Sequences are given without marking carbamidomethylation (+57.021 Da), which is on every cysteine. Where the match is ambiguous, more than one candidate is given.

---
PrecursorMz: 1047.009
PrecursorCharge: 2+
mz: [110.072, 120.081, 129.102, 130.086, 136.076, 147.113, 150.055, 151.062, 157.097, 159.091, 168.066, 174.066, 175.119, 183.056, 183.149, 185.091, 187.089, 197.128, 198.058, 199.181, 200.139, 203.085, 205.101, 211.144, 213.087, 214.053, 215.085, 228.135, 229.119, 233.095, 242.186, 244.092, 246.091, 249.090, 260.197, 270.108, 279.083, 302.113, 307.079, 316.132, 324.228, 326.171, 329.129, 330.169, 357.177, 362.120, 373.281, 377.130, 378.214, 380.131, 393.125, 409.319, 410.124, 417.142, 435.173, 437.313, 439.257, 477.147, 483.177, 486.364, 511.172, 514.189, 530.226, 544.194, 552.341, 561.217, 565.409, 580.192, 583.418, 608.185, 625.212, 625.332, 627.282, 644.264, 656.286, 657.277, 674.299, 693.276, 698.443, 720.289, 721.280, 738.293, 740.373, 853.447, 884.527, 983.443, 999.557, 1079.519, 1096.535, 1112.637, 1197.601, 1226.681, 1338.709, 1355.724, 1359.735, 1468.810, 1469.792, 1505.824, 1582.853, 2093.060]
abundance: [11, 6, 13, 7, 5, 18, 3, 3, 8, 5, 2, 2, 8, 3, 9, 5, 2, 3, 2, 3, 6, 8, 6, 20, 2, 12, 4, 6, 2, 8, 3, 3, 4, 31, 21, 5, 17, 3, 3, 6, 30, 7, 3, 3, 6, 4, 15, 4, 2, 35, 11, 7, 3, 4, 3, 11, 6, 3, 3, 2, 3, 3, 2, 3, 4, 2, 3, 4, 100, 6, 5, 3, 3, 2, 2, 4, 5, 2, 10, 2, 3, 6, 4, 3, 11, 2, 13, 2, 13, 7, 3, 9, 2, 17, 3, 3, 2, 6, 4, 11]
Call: TMM[Oxidation]MNIENLDWDPLLLK 70% / TM[Oxidation]MMNIENLDWDPLLLK 25%
The doubt is over which residue is modified.
Measured neutral mass: 2092.003 Da
Peak assignments (best match): 129.102: y1-18 | 130.086: y1-17 | 147.113: y1 | 159.091: Imm-W | 183.149: internal-PL-28 | 185.091: internal-DP-28 | 200.139: internal-NI-28 | 205.101: a2 | 211.144: internal-PL | 213.087: internal-DP | 215.085: b2-18 | 228.135: internal-NI | 229.119: internal-LD | 233.095: b2 | 242.186: y2-18 | 244.092: internal-EN | 246.091: internal-MN | 260.197: y2 | 279.083: internal-MM[Oxidation] | 302.113: internal-DW | 316.132: b3-64 | 324.228: internal-PLL | 326.171: internal-DPL | 357.177: internal-NIE | 362.120: b3-18 | 373.281: y3 | 380.131: b3 | 393.125: internal-M[Oxidation]MN | 410.124: internal-MM[Oxidation]M | 417.142: internal-DWD | 437.313: internal-PLLL | 439.257: internal-DPLL | 483.177: a4 | 486.364: y4 | 511.172: b4 | 530.226: internal-LDWD | 561.217: b5-64 | 583.418: y5 | 608.185: b5-17 | 625.212: b5 | 674.299: b6-64 | 698.443: y6 | 720.289: b6-18 | 721.280: b6-17 | 738.293: b6 | 884.527: y7 | 999.557: y8 | 1112.637: y9 | 1226.681: y10 | 1338.709: y11-17 | 1355.724: y11 | 1468.810: y12 | 1582.853: y13

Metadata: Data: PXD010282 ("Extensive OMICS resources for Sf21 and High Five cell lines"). Organisms in this study: Spodoptera frugiperda and Trichoplusia ni. Conditions of this sample: strain: Sf21; material: cells; extract: tryptic peptides, high pH reversed-phase prefractionated; method: MaxQuant Andromeda peak list, HCD FTMS. The protein sample was treated with trypsin for digestion. The software merged each recognised isotope cluster into one peak at charge 1.